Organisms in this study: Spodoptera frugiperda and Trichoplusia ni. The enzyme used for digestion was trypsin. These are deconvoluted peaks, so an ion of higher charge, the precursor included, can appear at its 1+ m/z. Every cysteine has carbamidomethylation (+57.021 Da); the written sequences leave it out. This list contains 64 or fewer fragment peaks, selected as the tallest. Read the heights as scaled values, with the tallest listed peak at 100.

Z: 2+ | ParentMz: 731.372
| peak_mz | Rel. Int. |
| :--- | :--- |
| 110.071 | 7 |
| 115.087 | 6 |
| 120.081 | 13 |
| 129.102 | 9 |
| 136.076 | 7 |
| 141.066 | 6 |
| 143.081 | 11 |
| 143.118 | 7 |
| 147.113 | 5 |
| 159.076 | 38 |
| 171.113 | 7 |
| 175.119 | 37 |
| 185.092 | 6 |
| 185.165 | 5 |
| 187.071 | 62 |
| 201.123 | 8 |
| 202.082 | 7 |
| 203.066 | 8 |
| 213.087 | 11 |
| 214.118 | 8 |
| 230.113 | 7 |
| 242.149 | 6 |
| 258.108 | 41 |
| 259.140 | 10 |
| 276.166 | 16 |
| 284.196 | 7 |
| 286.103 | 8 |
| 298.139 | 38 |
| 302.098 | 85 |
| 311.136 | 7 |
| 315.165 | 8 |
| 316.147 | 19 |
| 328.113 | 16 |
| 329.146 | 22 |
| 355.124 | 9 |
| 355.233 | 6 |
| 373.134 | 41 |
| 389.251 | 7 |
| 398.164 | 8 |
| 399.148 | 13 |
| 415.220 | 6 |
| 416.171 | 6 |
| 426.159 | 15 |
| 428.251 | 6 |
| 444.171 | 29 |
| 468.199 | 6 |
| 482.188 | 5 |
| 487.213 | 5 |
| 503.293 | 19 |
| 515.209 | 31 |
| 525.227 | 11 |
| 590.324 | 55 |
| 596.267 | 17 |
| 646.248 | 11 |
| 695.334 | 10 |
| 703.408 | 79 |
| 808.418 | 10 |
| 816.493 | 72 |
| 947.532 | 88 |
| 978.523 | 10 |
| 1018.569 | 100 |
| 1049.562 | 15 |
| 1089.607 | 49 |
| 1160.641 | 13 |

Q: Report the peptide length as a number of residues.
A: Residue count: 14.

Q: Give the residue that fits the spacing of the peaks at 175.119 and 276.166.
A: A residue mass of 101.048, that of threonine (T), matches the observed gap of 101.047.

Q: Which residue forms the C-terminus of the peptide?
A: Arginine, i.e. R.

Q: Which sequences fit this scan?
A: {"DADAAAMILSNITR": "99%"}

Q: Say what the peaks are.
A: y1 = 175.119; y2 = 276.166; y3 = 389.251; y4 = 503.293; y5 = 590.324; y6 = 703.408; y7 = 816.493; y8 = 947.532; y9 = 1018.569; y10 = 1089.607; y11 = 1160.641; b2 = 187.071; b3 = 302.098; b4 = 373.134; b5 = 444.171; b6 = 515.209; b7 = 646.248; y2-NH3 = 259.140; b4-H2O = 355.124; b5-H2O = 426.159; a2 = 159.076; a6 = 487.213; int. AA-CO = 115.087; int. AA = 143.081; int. LS = 201.123; int. SN = 202.082; int. AAA = 214.118; int. ADA = 258.108; int. LSN = 315.165; int. ADAA = 329.146; int. ILSN = 428.251

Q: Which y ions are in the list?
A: y1, y2, y3, y4, y5, y6, y7, y8, y9, y10 and y11.